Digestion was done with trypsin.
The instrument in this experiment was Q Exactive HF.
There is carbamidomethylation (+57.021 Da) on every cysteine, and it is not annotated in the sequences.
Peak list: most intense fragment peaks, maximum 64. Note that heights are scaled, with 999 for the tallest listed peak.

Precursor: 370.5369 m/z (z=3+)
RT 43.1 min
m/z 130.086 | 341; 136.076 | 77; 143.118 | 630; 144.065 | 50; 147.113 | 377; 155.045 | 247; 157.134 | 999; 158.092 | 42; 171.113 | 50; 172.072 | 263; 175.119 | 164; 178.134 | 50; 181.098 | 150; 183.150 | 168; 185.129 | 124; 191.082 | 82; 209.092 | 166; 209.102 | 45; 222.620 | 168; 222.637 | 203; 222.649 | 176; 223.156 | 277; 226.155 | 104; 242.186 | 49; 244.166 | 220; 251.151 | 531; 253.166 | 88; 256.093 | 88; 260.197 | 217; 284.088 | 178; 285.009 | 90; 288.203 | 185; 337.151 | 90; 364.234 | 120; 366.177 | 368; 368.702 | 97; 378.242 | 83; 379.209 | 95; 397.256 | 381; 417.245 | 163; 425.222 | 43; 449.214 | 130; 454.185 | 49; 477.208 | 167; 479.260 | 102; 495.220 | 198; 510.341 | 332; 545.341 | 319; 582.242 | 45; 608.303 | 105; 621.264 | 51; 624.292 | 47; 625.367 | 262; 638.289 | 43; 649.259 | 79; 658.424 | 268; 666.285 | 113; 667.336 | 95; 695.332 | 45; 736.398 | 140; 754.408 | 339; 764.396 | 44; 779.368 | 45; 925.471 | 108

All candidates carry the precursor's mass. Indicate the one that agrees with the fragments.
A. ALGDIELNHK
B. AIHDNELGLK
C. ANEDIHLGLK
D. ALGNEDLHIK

D, which is ALGNEDLHIK.

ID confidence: 0.99
Peak annotations: a2 (157.134) | y3 (397.256) | y1 (147.113) | internal DLH (366.177) | y1-17 (130.086) | y6 (754.408) | y4 (510.341) | y5 (625.367) | y2 (260.197) | internal EDLH (495.220) | y6-18 (736.398) | b2 (185.129) | internal LHI (364.234) | y8 (925.471) | internal DLHI (479.260) | y6-18(2+) (368.702) | y2-18 (242.186) | b7-18 (695.332)